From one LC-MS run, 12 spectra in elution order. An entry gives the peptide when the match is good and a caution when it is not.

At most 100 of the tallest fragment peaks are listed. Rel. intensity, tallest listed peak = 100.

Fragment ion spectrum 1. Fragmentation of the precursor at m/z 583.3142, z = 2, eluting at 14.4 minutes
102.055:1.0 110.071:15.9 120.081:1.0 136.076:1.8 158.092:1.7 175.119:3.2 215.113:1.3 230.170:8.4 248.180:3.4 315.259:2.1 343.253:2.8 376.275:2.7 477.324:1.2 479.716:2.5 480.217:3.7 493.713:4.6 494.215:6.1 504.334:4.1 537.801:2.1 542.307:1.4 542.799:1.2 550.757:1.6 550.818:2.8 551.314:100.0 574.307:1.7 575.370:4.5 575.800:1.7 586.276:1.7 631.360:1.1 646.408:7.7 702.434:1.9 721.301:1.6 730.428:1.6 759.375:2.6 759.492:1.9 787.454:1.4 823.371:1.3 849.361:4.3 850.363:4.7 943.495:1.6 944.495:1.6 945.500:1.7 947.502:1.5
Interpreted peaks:
175.119 → y1 +R
823.371 → y9
343.253 → b1 +[TMT6plex]-L
631.360 → b5
730.428 → b6 +V
787.454 → b7 +G
158.092 → y1-NH3
215.113 → y2-NH3
759.375 → y9-CH4SO
315.259 → a1
702.434 → a6
551.314 → prec-CH4SO²⁺
574.307 → prec-H2O²⁺
230.170 → whole tag
Sequence: [TMT6plex]-LGGSSVGM[Oxidation]GR
Confidence in the match: 0.80
Other candidates: none found

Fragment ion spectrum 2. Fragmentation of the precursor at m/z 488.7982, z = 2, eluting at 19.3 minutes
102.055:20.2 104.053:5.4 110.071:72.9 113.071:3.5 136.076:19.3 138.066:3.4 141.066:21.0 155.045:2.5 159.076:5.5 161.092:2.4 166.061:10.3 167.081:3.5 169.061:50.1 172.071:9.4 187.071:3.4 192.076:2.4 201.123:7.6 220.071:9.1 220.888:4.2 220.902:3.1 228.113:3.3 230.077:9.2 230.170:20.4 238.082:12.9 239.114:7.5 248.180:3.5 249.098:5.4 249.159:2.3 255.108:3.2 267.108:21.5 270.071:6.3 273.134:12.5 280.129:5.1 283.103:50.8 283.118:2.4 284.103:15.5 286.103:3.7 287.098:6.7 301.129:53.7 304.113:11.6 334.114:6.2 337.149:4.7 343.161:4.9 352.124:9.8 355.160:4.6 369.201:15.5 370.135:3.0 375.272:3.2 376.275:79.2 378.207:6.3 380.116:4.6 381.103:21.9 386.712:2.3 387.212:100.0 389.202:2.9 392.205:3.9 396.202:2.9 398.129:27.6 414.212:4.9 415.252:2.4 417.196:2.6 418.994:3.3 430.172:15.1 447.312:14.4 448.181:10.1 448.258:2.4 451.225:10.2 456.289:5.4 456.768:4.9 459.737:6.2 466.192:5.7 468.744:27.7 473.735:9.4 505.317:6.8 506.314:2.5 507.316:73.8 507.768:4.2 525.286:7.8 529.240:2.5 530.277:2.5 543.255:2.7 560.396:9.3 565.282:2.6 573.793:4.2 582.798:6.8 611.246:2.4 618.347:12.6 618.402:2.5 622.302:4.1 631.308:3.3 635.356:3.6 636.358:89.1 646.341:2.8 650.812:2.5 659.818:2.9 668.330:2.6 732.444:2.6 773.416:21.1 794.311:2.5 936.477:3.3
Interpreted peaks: no ion series assigned
Sequence: no reliable match

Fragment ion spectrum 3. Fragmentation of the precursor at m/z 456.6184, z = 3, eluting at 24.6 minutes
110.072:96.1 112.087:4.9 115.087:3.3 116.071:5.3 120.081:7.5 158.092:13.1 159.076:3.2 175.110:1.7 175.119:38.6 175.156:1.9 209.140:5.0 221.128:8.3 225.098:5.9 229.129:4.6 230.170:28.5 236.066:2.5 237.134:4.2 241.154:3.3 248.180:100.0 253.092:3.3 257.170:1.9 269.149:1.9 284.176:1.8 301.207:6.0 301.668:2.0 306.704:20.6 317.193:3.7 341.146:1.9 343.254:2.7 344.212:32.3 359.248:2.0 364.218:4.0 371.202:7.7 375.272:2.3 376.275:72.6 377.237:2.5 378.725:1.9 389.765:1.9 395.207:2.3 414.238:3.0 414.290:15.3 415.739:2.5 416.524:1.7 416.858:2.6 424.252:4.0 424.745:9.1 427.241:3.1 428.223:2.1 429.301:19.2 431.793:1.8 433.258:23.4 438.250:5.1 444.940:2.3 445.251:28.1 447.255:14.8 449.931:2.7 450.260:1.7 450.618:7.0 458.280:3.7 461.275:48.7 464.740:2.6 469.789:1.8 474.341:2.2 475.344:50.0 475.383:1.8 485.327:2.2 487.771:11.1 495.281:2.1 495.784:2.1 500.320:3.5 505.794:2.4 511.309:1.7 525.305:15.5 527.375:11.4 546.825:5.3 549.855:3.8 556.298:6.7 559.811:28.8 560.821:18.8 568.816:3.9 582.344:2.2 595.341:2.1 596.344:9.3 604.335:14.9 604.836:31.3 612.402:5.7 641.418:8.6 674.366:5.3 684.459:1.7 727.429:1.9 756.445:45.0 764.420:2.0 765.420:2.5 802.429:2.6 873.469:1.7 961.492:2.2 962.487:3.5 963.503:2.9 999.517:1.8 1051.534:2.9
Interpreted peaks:
376.275 → y1 +K[TMT6plex]
475.344 → y2 +V
612.402 → y3 +H
306.704 → y3²⁺
727.429 → y4 +D
364.218 → y4²⁺
301.207 → b1 +[TMT6plex]-A
414.290 → b2 +L
527.375 → b3 +L
641.418 → b4 +N
756.445 → b5 +D
447.255 → b6²⁺ +H
359.248 → y1-NH3
438.250 → b6-H2O²⁺
450.618 → prec-H2O³⁺
110.072 → Imm-H
230.170 → whole tag
Sequence: [TMT6plex]-ALLNDHVK[TMT6plex]
Confidence in the match: 0.99
Other candidates: none found
Precursor error: -0.3 ppm

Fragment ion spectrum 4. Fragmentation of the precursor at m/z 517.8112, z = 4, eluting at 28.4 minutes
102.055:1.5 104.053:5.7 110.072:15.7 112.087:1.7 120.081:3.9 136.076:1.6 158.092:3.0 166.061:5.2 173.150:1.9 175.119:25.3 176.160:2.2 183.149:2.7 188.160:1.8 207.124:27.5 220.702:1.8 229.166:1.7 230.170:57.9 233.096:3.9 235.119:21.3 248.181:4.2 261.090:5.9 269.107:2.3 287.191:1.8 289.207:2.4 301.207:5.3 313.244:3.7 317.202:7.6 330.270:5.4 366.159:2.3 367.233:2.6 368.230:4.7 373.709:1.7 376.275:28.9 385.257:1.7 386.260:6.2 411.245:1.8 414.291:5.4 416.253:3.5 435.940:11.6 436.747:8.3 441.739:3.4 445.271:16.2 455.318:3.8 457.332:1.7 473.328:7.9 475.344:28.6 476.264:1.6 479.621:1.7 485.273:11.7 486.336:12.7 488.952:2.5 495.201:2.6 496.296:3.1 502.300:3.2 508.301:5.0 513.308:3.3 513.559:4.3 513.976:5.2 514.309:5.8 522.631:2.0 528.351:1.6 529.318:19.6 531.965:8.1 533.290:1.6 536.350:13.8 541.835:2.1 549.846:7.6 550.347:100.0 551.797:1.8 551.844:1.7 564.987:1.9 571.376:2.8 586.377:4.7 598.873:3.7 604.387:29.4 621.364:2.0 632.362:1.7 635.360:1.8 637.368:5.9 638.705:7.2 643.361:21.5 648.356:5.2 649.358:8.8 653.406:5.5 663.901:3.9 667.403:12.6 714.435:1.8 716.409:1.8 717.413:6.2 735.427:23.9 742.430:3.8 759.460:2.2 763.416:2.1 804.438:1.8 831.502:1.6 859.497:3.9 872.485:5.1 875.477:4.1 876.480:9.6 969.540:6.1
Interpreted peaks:
376.275 → y1 +K[TMT6plex]
475.344 → y2 +V
604.387 → y3 +E
735.427 → y4 +M
872.485 → y5 +H
436.747 → y5²⁺
969.540 → y6 +P
485.273 → y6²⁺
663.901 → y7²⁺ +K[TMT6plex]
513.976 → y9³⁺ +NV
301.207 → b1 +[TMT6plex]-A
414.291 → b2 +L
529.318 → b3 +D
643.361 → b4 +N
742.430 → b5 +V
550.347 → b6²⁺ +K[TMT6plex]
598.873 → b7²⁺ +P
667.403 → b8²⁺ +H
445.271 → b8³⁺
488.952 → b9³⁺ +M
531.965 → b10³⁺ +E
564.987 → b11³⁺ +V
457.332 → y2-H2O
586.377 → y3-H2O
717.413 → y4-H2O
476.264 → y6-H2O²⁺
541.835 → b6-NH3²⁺
714.435 → a5
513.308 → prec-H2O⁴⁺
207.124 → internal PH-CO
233.096 → internal ME-CO
235.119 → internal PH
261.090 → internal ME
269.107 → internal HM
366.159 → internal PHM
455.318 → internal K[TMT6plex]P
495.201 → internal PHME
571.376 → internal NVK[TMT6plex]
102.055 → Imm-E
104.053 → Imm-M
110.072 → Imm-H
230.170 → whole tag
513.559 → prec-H2O⁴⁺ M+1
514.309 → y9³⁺ M+1
Sequence: [TMT6plex]-ALDNVK[TMT6plex]PHMEVK[TMT6plex]
Confidence in the match: 0.99
Other candidates: none found
Precursor error: +1.8 ppm

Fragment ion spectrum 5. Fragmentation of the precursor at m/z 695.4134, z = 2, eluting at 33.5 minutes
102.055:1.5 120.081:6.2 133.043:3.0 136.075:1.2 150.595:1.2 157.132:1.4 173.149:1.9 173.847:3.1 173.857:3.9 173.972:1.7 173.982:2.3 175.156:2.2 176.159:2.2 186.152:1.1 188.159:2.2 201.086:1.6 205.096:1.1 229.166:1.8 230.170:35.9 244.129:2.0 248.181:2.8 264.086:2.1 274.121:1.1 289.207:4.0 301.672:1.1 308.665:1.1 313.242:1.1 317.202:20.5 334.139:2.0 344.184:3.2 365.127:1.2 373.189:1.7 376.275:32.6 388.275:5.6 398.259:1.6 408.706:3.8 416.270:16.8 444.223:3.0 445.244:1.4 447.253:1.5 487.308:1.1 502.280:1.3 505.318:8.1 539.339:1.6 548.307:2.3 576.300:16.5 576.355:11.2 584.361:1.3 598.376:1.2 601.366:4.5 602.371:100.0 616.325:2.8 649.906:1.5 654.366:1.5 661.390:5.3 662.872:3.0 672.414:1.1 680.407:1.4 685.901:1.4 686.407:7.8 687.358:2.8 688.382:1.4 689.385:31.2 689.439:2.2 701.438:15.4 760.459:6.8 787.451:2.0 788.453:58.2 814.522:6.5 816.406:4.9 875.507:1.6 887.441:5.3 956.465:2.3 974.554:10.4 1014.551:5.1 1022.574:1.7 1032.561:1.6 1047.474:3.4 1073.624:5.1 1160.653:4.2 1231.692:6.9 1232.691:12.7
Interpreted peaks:
376.275 → y1 +K[TMT6plex]
505.318 → y2 +E
602.371 → y3 +P
701.438 → y4 +V
814.522 → y5 +L
974.554 → y6 +C[Carbamidomethyl]
1073.624 → y7 +V
317.202 → b1 +[TMT6plex]-S
416.270 → b2 +V
576.300 → b3 +C[Carbamidomethyl]
689.385 → b4 +L
788.453 → b5 +V
1014.551 → b7 +PE
487.308 → y2-H2O
584.361 → y3-H2O
398.259 → b2-H2O
289.207 → a1
388.275 → a2
548.307 → a3
661.390 → a4
760.459 → a5
686.407 → prec-H2O²⁺
274.121 → internal C[Carbamidomethyl]L
373.189 → internal VC[Carbamidomethyl]L
102.055 → Imm-E
133.043 → Imm-C(cam)
230.170 → whole tag
Sequence: [TMT6plex]-SVC[Carbamidomethyl]LVPEK[TMT6plex]
Confidence in the match: 0.99
Other candidates: none found
Precursor error: +1.4 ppm

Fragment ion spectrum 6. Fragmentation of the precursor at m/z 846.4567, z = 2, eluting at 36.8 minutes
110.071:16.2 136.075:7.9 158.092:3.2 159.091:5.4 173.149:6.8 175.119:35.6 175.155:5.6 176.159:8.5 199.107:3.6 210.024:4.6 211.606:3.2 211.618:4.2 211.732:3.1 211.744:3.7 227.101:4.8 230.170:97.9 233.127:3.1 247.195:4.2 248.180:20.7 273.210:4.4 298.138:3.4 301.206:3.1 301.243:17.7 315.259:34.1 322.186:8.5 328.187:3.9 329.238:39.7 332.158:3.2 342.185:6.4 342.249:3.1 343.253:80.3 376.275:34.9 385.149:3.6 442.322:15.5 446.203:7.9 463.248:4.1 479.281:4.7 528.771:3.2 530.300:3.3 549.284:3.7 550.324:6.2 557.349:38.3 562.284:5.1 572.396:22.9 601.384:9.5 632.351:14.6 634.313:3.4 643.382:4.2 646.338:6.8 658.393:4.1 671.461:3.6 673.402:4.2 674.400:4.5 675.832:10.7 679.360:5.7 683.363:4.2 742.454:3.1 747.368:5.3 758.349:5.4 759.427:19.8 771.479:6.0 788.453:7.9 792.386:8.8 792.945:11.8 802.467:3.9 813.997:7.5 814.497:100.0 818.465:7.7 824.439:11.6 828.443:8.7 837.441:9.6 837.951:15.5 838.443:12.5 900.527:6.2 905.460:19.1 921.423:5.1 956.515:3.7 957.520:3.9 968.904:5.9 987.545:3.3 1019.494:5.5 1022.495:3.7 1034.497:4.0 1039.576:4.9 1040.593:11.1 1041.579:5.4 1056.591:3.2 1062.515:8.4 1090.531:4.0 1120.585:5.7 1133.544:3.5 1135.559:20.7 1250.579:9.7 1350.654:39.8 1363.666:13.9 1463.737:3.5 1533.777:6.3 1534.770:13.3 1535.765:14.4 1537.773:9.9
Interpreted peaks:
175.119 → y1 +R
634.313 → y6
792.386 → y8 +SA
921.423 → y9 +E
1034.497 → y10 +I
1135.559 → y11 +T
1250.579 → y12 +D
1363.666 → y13 +I
329.238 → b1 +[TMT6plex]-V
442.322 → b2 +I
557.349 → b3 +D
658.393 → b4 +T
771.479 → b5 +I
900.527 → b6 +E
987.545 → b7 +S
158.092 → y1-NH3
301.243 → a1
837.441 → prec-H2O²⁺
230.170 → whole tag
Sequence: [TMT6plex]-VIDTIESATAGTER
Confidence in the match: 0.99
Other candidates: none found
Precursor error: +2.8 ppm

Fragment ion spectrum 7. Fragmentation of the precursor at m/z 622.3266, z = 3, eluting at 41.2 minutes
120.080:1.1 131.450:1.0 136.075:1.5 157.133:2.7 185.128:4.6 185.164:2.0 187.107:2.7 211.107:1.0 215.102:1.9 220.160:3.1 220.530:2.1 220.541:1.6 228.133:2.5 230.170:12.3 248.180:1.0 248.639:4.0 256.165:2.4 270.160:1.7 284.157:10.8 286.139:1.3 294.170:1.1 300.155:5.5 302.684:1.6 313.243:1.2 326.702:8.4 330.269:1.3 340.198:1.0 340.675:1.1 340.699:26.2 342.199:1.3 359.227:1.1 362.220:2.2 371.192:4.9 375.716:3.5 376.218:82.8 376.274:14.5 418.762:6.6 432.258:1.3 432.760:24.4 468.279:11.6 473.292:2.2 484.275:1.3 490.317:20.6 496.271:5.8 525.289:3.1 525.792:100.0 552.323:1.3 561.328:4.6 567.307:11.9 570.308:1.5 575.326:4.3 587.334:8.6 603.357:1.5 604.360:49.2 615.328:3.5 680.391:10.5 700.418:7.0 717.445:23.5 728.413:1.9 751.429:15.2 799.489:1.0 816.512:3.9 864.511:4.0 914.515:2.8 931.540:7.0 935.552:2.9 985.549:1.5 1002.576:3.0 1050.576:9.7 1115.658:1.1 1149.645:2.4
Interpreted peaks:
496.271 → b2 +[TMT6plex]-HE
248.639 → b2²⁺
680.391 → b4 +IA
340.699 → b4²⁺
751.429 → b5 +A
376.218 → b5²⁺
864.511 → b6 +I
432.760 → b6²⁺
935.552 → b7 +A
468.279 → b7²⁺
1050.576 → b8 +D
525.792 → b8²⁺
157.133 → internal IA-CO
185.128 → internal IA
256.165 → internal IAA
300.155 → internal IAD
371.192 → internal AIAD
230.170 → whole tag
Sequence: [TMT6plex]-HEIAAIADEPVEEGR
Confidence in the match: 0.35
Other candidates: none found

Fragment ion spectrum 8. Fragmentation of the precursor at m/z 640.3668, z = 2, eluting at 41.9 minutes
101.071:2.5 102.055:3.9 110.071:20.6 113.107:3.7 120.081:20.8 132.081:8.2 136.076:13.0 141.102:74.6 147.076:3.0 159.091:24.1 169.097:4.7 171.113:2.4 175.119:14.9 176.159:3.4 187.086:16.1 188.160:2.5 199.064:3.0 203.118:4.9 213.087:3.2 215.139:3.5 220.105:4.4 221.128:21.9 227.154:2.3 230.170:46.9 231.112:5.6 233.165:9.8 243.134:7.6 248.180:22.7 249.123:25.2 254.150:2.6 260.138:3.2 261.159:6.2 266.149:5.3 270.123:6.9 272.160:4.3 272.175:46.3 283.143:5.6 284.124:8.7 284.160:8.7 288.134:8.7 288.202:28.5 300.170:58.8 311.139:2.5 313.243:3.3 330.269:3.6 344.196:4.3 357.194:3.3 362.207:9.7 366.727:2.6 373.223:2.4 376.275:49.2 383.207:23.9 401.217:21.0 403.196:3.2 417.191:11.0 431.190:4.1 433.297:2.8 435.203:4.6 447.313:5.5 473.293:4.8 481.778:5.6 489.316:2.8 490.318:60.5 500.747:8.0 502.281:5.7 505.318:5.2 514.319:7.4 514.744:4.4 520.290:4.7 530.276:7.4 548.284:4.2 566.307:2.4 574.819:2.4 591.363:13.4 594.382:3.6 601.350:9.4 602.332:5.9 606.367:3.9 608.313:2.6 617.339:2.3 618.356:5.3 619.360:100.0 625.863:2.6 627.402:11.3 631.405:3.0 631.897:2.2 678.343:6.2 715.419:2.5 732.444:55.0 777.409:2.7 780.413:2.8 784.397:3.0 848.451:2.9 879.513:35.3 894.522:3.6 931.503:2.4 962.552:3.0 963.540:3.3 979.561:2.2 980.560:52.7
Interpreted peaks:
376.275 → y1 +K[TMT6plex]
490.318 → y2 +N
619.360 → y3 +E
732.444 → y4 +I
366.727 → y4²⁺
879.513 → y5 +F
980.560 → y6 +T
300.170 → b2 +IW
401.217 → b3 +T
548.284 → b4 +F
473.293 → y2-NH3
601.350 → y3-H2O
602.332 → y3-NH3
715.419 → y4-NH3
962.552 → y6-H2O
963.540 → y6-NH3
481.778 → y6-H2O²⁺
574.819 → y7-H2O²⁺
383.207 → b3-H2O
530.276 → b4-H2O
272.175 → a2
373.223 → a3
520.290 → a4
215.139 → internal IE-CO
221.128 → internal TF-CO
231.112 → internal TF-H2O
233.165 → internal FI-CO
243.134 → internal IE
249.123 → internal TF
260.138 → internal WT-CO
261.159 → internal FI
270.123 → internal WT-H2O
288.134 → internal WT
344.196 → internal TFI-H2O
362.207 → internal TFI
417.191 → internal WTF-H2O
435.203 → internal WTF
102.055 → Imm-E
120.081 → Imm-F
159.091 → Imm-W
230.170 → whole tag
Sequence: IWTFIENK[TMT6plex]
Confidence in the match: 0.99
Other candidates: none found
Precursor error: +1.2 ppm

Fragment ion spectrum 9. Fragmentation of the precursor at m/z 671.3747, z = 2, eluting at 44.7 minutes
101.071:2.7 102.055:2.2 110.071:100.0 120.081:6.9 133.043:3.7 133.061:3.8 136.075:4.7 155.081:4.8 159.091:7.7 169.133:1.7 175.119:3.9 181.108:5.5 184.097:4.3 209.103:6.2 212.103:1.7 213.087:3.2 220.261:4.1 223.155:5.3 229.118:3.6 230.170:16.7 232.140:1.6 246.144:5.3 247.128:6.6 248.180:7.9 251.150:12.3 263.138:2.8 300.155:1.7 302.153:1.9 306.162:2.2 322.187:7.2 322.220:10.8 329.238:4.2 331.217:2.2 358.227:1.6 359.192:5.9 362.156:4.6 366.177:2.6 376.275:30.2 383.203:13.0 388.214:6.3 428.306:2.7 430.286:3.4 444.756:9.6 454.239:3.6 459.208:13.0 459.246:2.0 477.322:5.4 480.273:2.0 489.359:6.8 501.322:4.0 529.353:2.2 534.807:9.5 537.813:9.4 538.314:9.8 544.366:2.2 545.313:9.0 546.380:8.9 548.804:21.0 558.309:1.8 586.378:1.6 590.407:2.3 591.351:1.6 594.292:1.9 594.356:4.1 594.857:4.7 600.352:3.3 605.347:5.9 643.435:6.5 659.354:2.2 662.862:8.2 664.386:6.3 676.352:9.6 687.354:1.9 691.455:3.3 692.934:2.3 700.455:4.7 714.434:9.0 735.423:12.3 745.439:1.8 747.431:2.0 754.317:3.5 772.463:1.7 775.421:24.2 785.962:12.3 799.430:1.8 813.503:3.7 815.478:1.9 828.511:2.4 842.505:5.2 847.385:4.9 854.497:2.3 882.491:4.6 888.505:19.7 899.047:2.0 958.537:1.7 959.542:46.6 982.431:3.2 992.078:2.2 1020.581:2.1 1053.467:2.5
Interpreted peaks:
133.061 → y1 +N
246.144 → y2 +L
383.203 → y3 +H
454.239 → y4 +A
331.217 → b1 +[TMT6plex]-T
430.286 → b2 +V
545.313 → b3 +D
676.352 → b4 +M
775.421 → b5 +V
888.505 → b6 +L
959.542 → b7 +A
548.804 → b8²⁺ +H
605.347 → b9²⁺ +L
229.118 → y2-NH3
366.177 → y3-NH3
747.431 → a5
662.862 → prec-NH3²⁺
181.108 → internal AH-CO
209.103 → internal AH
223.155 → internal HL-CO
251.150 → internal HL
322.187 → internal LAH
110.071 → Imm-H
230.170 → whole tag
Sequence: [TMT6plex]-TVDMVLAHLN
Confidence in the match: 0.99
Other candidates: none found
Precursor error: +1.7 ppm

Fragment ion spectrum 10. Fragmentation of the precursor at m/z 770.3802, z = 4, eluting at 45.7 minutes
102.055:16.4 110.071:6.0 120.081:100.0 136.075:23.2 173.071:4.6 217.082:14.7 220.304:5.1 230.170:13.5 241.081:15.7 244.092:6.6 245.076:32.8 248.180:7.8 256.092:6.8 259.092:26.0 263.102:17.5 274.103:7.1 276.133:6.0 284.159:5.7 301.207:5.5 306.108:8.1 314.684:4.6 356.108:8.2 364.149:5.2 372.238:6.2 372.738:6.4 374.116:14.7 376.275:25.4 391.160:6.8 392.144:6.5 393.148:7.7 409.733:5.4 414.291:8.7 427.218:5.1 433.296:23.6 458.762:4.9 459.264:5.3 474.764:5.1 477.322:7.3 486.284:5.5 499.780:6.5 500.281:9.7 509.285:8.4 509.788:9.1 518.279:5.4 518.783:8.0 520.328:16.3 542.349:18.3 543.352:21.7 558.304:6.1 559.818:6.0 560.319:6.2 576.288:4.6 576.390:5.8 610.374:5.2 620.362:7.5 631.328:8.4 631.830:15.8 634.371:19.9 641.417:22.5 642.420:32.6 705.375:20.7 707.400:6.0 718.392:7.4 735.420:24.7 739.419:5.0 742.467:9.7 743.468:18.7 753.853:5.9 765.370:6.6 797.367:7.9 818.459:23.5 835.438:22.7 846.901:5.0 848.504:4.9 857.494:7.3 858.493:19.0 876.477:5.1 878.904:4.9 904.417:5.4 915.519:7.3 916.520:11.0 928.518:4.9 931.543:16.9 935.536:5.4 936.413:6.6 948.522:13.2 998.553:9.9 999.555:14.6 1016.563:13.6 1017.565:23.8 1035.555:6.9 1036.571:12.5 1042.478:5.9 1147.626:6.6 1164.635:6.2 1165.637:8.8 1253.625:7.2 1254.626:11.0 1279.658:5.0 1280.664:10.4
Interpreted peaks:
376.275 → y1 +K[TMT6plex]
610.374 → y3 +AY
739.419 → y4 +E
876.477 → y5 +H
753.853 → y11²⁺
797.367 → y12²⁺ +S
878.904 → y13²⁺ +Y
936.413 → y14²⁺ +D
558.304 → b3 +[TMT6plex]-VDN
705.375 → b4 +F
818.459 → b5 +I
931.543 → b6 +L
765.370 → y12-CH4SO²⁺
846.901 → y13-CH4SO²⁺
904.417 → y14-CH4SO²⁺
364.149 → internal EAY
391.160 → internal FQD
102.055 → Imm-E
110.071 → Imm-H
120.081 → Imm-F
136.075 → Imm-Y
230.170 → whole tag
Sequence: [TMT6plex]-VDNFILFQDYSGSMAM[Oxidation]HHEAYK[TMT6plex] as its M+1 isotope
Confidence in the match: 0.50
Other candidates: [TMT6plex]-VDNFILFQDYSGSM[Oxidation]AMHHEAYK[TMT6plex] as its M+1 isotope - 0.45
The peaks do not settle the modification site.

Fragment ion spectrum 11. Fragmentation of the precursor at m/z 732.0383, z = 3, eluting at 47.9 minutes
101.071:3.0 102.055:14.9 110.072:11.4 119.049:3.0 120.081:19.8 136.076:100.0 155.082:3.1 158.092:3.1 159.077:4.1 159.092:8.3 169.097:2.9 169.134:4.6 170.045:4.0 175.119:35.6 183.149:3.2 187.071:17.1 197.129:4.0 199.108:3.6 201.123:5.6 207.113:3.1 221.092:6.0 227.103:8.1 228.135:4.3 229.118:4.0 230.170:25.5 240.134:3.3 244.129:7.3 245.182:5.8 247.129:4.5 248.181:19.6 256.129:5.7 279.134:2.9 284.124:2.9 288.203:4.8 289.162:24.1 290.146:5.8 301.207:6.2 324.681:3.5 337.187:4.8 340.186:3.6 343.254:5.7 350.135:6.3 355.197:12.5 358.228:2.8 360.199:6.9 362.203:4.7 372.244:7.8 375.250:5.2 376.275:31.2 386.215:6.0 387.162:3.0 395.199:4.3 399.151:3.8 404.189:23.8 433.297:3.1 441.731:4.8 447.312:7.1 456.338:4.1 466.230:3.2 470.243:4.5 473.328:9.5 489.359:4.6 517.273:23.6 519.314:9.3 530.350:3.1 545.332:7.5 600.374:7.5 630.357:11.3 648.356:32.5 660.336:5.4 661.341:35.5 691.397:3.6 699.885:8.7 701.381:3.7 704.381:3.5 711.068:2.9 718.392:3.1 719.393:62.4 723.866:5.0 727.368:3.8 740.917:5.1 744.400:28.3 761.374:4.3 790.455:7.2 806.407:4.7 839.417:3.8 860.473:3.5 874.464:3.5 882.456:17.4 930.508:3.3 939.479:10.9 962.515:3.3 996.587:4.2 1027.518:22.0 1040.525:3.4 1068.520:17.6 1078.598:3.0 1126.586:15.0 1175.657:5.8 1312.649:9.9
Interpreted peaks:
175.119 → y1 +R
290.146 → y2 +D
404.189 → y3 +N
517.273 → y4 +I
630.357 → y5 +L
744.400 → y6 +N
930.508 → y8 +SV
1027.518 → y9 +N[Ammonia-loss]
1126.586 → y10 +V
1312.649 → y12 +GE
301.207 → b1 +[TMT6plex]-A
372.244 → b2 +A
519.314 → b3 +F
648.356 → b4 +E
719.393 → b5 +A
882.456 → b6 +Y
939.479 → b7 +G
1068.520 → b8 +E
158.092 → y1-NH3
387.162 → y3-NH3
727.368 → y6-NH3
701.381 → b5-H2O
691.397 → a5
1040.525 → a8
159.077 → internal GE-CO
187.071 → internal GE
201.123 → internal EV-CO
221.092 → internal YG
228.135 → internal NL
229.118 → internal EV
284.124 → internal VN[Ammonia-loss]S
350.135 → internal YGE
102.055 → Imm-E
120.081 → Imm-F
136.076 → Imm-Y
230.170 → whole tag
Sequence: [TMT6plex]-AAFEAYGEVN[Ammonia-loss]SVNLINDR
Confidence in the match: 0.75
Other candidates: none found

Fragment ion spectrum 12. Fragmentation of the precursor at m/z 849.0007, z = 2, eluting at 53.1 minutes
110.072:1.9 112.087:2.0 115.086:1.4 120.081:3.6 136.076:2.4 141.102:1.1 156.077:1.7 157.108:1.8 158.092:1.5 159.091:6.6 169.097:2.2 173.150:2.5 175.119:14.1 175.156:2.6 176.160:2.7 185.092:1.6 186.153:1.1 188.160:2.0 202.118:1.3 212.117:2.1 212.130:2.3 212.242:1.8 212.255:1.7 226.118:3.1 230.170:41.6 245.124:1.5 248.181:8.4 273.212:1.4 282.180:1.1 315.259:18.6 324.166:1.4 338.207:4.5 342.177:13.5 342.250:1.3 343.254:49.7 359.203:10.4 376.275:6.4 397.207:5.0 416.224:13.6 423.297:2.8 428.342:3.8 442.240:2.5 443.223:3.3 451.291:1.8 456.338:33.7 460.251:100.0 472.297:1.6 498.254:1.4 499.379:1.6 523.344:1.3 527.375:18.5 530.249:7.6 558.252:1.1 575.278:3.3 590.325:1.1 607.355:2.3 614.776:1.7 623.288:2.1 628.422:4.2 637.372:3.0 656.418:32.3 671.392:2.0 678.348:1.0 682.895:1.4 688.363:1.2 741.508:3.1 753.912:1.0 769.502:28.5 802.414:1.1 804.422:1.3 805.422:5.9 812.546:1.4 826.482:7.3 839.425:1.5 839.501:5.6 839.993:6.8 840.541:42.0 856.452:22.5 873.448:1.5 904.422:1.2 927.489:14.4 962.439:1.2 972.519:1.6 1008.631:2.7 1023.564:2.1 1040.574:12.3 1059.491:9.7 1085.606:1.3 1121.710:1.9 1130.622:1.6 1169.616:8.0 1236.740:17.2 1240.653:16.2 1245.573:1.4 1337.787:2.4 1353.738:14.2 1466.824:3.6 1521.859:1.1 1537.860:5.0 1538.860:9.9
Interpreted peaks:
175.119 → y1 +R
359.203 → y3 +PS
460.251 → y4 +T
575.278 → y5 +D
688.363 → y6 +L
856.452 → y8 +PA
927.489 → y9 +A
1040.574 → y10 +L
1169.616 → y11 +E
1240.653 → y12 +A
1353.738 → y13 +L
343.254 → b1 +[TMT6plex]-L
456.338 → b2 +L
527.375 → b3 +A
656.418 → b4 +E
769.502 → b5 +L
840.541 → b6 +A
1008.631 → b8 +PA
1121.710 → b9 +L
1236.740 → b10 +D
1337.787 → b11 +T
1521.859 → b13 +PS
157.108 → y1-H2O
158.092 → y1-NH3
245.124 → y2-NH3
342.177 → y3-NH3
442.240 → y4-H2O
443.223 → y4-NH3
558.252 → y5-NH3
839.425 → y8-NH3
315.259 → a1
428.342 → a2
499.379 → a3
628.422 → a4
741.508 → a5
812.546 → a6
141.102 → internal AP-CO
169.097 → internal AP
185.092 → internal PS
282.180 → internal LAP
397.207 → internal PALD
498.254 → internal PALDT
112.087 → Imm-R-NH3
230.170 → whole tag
Sequence: [TMT6plex]-LLAELAPALDTPSR as its M+1 isotope
Confidence in the match: 0.99
Other candidates: none found

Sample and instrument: Organism(s): Oceanidesulfovibrio marinus. Experimental condition: run type: fraction series; strain: CS1; material: cells. Digestion protease: trypsin. Note that the data were acquired on Q Exactive Plus with HCD fragmentation.